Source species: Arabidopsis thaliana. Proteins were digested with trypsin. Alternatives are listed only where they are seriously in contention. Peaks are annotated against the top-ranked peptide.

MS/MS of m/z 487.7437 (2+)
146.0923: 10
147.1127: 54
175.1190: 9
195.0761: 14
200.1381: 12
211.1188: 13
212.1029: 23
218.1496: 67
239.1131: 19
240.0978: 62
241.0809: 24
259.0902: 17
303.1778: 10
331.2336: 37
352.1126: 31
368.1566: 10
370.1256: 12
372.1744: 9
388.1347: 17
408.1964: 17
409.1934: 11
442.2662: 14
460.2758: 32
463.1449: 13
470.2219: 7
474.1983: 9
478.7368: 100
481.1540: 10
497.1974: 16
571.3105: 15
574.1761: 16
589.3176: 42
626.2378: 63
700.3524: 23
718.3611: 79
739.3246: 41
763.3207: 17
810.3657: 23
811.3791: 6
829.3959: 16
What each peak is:
y1 +K 147.1127
y2 +A 218.1496
y3 +L 331.2336
y4 +E 460.2758
y5 +E 589.3176
y6 +E 718.3611
y2-H2O 200.1381
y4-H2O 442.2662
y5-H2O 571.3105
y6-H2O 700.3524
y7-NH3 829.3959
b2-H2O 239.1131
b2-NH3 240.0978
b3-H2O 368.1566
b4-H2O 497.1974
b5-H2O 626.2378
b6-H2O 739.3246
b7-H2O 810.3657
p-H2O²⁺ 478.7368
EE-H2O internal 241.0809
EE internal 259.0902
EEE-H2O internal 370.1256
EEL internal 372.1744
EEE internal 388.1347
Assignment: QQEEELAK
Conf.: 99%
Modified residues: none; Chemical formula: C40H67N11O17; Theoretical neutral mass: 973.4716 Da; Precursor mass error: +1.2 ppm; Cleavages seen: 6 of 7; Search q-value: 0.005; Residues the ladder does not order: none